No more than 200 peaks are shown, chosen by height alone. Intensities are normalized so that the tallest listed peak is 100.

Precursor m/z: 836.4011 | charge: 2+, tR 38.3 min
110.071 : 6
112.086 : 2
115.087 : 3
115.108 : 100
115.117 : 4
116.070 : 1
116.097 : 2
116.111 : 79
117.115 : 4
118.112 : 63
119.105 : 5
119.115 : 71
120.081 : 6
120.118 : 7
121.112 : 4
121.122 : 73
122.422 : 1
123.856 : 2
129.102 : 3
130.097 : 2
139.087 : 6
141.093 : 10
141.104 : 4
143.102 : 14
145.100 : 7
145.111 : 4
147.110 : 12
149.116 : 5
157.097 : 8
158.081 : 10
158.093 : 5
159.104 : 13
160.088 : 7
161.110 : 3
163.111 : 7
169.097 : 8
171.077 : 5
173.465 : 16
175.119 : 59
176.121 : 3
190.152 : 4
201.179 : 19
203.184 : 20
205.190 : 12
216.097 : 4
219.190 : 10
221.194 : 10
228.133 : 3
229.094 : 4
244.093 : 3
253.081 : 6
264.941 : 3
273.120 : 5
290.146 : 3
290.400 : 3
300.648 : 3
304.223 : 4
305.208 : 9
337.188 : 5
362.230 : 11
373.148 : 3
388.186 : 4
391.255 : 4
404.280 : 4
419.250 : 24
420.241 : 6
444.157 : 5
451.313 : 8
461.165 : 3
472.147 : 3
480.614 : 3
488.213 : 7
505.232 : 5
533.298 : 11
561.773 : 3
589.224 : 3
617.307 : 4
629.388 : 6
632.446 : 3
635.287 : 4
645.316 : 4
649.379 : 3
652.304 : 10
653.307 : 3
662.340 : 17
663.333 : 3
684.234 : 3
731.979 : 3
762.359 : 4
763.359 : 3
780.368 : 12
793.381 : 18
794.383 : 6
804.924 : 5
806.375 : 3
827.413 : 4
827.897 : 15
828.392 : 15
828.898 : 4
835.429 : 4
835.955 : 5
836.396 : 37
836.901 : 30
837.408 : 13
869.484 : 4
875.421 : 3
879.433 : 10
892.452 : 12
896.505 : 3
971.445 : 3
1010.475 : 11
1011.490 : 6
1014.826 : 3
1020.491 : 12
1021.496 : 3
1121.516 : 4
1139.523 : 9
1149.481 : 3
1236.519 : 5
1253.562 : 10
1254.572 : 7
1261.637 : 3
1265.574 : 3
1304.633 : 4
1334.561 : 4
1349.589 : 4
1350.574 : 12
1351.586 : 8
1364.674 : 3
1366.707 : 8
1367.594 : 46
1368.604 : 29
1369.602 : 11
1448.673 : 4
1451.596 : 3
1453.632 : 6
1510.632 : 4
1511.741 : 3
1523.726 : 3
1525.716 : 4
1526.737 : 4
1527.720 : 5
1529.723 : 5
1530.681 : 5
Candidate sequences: {"[iTRAQ8plex]-NNEMVQFNTDR": "very strong"}
Molecular formula: C62[13C]7H110N21[15N]O24S
Precursor error: -6.7 ppm
Matched intensity: 51%
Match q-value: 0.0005
Order taken from the database: N8-T9
Peak annotations: 112.086 [imm. R-17] | 115.108 [tag reporter] | 115.117 [tag reporter] | 116.111 [tag reporter] | 117.115 [tag reporter] | 118.112 [tag reporter] | 119.105 [tag reporter] | 119.115 [tag reporter] | 120.118 [tag reporter] | 121.112 [tag reporter] | 121.122 [tag reporter] | 158.093 [y1-17] | 175.119 [y1] | 176.121 [y1 iso1] | 273.120 [y2-17] | 290.146 [y2] | 419.250 [b1] | 488.213 [y4-17] | 505.232 [y4] | 533.298 [b2] | 635.287 [y5-17] | 645.316 [b3-17] | 652.304 [y5] | 653.307 [y5 iso1] | 662.340 [b3] | 762.359 [y6-18] | 763.359 [y6-18 iso1] | 780.368 [y6] | 793.381 [b4] | 794.383 [b4 iso1] | 827.897 [prec-17(2+)] | 828.392 [prec-17(2+) iso1] | 828.898 [prec-17(2+) iso2] | 875.421 [b5-17] | 879.433 [y7] | 892.452 [b5] | 1010.475 [y8] | 1121.516 [y9-18] | 1139.523 [y9] | 1236.519 [y10-17] | 1253.562 [y10] | 1254.572 [y10 iso1] | 1364.674 [b9-18]

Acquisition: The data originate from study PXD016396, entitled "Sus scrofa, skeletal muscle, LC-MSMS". Species sampled: Sus scrofa domesticus. Sample details: run type: fraction series; strain: Duroc x Landrace x Large White crossbred; material: longissimus dorsi skeletal muscle; multiplexed diets: control (1.31% lysine), lysine deficiency (0.83% lysine), lysine rescue, pooled reference; fraction: 10. Digestion was done with trypsin. The mass spectrometer used was Orbitrap Fusion, with HCD as the fragmentation method.